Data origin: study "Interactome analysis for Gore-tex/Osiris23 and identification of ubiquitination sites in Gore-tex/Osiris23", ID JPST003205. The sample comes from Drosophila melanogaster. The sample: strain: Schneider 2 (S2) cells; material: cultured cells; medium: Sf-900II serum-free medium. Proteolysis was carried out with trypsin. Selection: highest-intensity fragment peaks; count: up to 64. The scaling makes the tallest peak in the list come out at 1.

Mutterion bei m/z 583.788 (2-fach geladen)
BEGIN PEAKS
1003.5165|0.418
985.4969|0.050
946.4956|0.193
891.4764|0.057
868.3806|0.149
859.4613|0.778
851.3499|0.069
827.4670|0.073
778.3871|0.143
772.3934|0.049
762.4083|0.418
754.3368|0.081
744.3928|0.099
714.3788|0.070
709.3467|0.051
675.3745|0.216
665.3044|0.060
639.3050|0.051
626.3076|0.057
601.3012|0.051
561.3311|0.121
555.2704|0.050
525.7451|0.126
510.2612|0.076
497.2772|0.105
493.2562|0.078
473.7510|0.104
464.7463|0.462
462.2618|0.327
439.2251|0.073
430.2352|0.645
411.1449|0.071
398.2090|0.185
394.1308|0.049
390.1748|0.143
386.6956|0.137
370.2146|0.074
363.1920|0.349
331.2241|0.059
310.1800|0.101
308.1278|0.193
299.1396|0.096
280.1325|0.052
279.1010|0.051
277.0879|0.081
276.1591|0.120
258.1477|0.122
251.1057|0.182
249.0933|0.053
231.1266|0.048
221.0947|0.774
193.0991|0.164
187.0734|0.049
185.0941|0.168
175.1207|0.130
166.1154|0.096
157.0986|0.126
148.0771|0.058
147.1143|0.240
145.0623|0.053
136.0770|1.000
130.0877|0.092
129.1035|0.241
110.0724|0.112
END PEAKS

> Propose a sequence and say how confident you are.
YGSPSNVVSEK - 0.99

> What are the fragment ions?
129.1035 = y1-H2O | 130.0877 = y1-NH3 | 136.0770 = Imm-Y | 145.0623 = internal-GS | 147.1143 = y1 | 157.0986 = internal-SP-CO | 185.0941 = internal-SP | 193.0991 = a2 | 221.0947 = b2 | 258.1477 = y2-H2O | 276.1591 = y2 | 280.1325 = a3 | 299.1396 = internal-PSN | 308.1278 = b3 | 363.1920 = y3 | 398.2090 = internal-PSNV | 430.2352 = y8^2 | 462.2618 = y4 | 464.7463 = y9-H2O^2 | 473.7510 = y9^2 | 493.2562 = y10-H2O^2 | 497.2772 = internal-PSNVV | 561.3311 = y5 | 675.3745 = y6 | 744.3928 = y7-H2O | 762.4083 = y7 | 859.4613 = y8 | 946.4956 = y9 | 1003.5165 = y10

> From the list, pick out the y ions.
y1, y2, y3, y4, y5, y6, y7, y8, y9 and y10.